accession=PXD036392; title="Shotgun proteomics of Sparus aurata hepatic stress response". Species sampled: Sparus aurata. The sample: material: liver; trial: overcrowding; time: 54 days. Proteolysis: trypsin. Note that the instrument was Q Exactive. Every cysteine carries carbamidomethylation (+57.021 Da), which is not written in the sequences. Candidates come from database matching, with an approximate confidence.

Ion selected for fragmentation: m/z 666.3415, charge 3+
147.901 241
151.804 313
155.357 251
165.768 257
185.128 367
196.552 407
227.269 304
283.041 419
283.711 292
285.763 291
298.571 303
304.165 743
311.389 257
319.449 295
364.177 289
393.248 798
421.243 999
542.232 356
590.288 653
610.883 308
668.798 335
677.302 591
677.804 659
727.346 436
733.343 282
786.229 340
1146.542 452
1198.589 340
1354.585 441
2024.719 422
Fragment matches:
  590.288 y_5
  727.346 y_6
  364.177 y_6 2+
  677.302 y_12 2+
  304.165 b_3
  677.804 y_12 2+ isotope
Interpretation: GVFVIKPGDEDIHTANER
Match confidence: 60%
Could also be: something else (prob. 40%)